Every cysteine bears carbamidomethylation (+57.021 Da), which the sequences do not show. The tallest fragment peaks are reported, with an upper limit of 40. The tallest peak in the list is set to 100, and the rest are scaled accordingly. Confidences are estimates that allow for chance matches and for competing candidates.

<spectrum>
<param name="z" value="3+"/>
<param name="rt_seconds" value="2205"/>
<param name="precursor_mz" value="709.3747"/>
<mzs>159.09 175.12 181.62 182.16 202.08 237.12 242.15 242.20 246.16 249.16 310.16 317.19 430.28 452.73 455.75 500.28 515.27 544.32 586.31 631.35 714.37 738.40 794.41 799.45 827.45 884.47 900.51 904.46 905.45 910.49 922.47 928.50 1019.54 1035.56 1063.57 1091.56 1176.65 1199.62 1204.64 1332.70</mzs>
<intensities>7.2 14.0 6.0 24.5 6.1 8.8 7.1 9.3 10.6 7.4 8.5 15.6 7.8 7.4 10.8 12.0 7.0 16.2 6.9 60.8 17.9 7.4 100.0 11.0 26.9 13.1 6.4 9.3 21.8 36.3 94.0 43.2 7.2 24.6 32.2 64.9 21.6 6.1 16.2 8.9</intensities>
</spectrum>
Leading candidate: TAWRAAGITYIQYSNIAAR, 99%
PTMs: none
Calculated mass: 2125.1069 Da
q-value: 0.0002
Species: Drosophila melanogaster
Neutral mass: 2125.102 Da
Peak labels: 175.12 is y1, 246.16 is y2, 317.19 is y3, 430.28 is y4, 544.32 is y5, 631.35 is y6, 794.41 is y7, 922.47 is y8, 1035.56 is y9, 884.47 is y16++, 515.27 is b4, 586.31 is b5, 714.37 is b7, 827.45 is b8, 928.50 is b9, 1091.56 is b10, 1204.64 is b11, 1332.70 is b12, 904.46 is y8-H2O, 905.45 is y8-NH3, 452.73 is y8-H2O++, 910.49 is b9-H2O, 455.75 is b9-H2O++, 799.45 is a8, 900.51 is a9, 1176.65 is a11, 1063.57 is parent++, 202.08 is internal SN, 242.15 is internal IQ, 159.09 is imm W

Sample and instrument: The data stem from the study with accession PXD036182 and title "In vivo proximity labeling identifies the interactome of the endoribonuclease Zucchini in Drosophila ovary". This sample is of Drosophila melanogaster origin. Sample conditions: material: ovary; extract: streptavidin-enriched biotinylated peptides. Proteins were cut into peptides with trypsin. Instrument used: Orbitrap Eclipse. Fragmentation used: HCD.